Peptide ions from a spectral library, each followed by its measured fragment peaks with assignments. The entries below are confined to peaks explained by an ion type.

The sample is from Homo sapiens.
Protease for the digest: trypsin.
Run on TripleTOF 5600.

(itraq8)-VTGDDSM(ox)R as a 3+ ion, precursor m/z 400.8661
175.120 52 y(1)
258.158 11 y(2)-CH4SO
376.287 12 a(1)
404.281 100 b(1)
409.189 23 y(3)
460.217 69 y(4)-CH4SO
524.208 17 y(4)
575.242 38 y(5)-CH4SO
632.262 78 y(6)-CH4SO
639.228 20 y(5)
696.272 34 y(6)
733.314 21 y(7)-CH4SO
797.305 10 y(7)
Probability: 99%

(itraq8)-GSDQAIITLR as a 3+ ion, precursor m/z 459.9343
175.120 27 y(1)
271.179 24 y(2)-NH3
362.241 18 b(1)
389.253 32 y(3)
502.336 100 y(4)
564.297 27 b(3)
615.413 23 y(5)
686.445 16 y(6)
763.380 19 b(5)
Probability: 90%

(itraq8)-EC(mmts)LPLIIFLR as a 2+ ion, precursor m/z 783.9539
175.121 46 y(1)
271.174 8 y(2)-NH3
288.207 12 y(2)
418.246 10 y(3)-NH3
434.251 93 b(1)
435.267 19 y(3)
548.356 10 y(4)
555.244 15 a(2)
583.244 37 b(2)
668.339 11 a(3)
696.324 49 b(3)
775.453 10 prec-NH3 2+
871.571 100 y(7)
906.473 32 b(5)
984.650 19 y(8)
1019.542 30 b(6)
Probability: 99%

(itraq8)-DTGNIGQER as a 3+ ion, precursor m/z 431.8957
159.077 4 internal TG
172.074 4 internal GN
175.119 38 y(1)
186.089 6 internal GQ
287.134 8 y(2)-NH3
304.163 6 y(2)
305.215 8 whole tag
420.238 41 b(1)
472.218 9 y(4)-NH3
489.244 100 y(4)
503.274 6 b(2)-H2O
521.284 11 b(2)
578.309 11 b(3)
602.331 14 y(5)
692.351 35 b(4)
716.379 7 y(6)
756.360 5 y(7)-NH3
Probability: 99%